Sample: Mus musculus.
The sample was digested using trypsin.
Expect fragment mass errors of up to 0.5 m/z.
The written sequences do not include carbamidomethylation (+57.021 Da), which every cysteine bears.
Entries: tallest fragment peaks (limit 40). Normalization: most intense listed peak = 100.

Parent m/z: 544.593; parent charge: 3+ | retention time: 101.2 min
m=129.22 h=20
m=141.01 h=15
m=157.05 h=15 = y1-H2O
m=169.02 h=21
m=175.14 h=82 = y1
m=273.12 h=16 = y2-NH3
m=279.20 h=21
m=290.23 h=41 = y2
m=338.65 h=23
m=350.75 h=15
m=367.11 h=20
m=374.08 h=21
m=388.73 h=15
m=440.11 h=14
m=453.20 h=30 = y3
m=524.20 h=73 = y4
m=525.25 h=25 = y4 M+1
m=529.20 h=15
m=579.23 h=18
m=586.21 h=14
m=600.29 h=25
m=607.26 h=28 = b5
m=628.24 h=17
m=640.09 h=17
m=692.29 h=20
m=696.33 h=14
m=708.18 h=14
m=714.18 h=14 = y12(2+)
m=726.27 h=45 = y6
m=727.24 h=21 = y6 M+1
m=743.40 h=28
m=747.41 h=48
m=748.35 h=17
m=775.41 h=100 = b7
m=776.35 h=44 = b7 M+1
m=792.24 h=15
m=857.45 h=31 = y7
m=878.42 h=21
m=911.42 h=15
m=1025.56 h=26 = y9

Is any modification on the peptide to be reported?
No modifications to list.

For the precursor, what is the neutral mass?
1630.757 Da, from (m/z − 1.00728) × 3.

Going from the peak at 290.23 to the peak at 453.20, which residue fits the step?
Gap 162.97: tyrosine (Y), residue mass 163.06.

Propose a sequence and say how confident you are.
FGVRFPAMSDAYDR
Confidence: 99%
Close rivals: none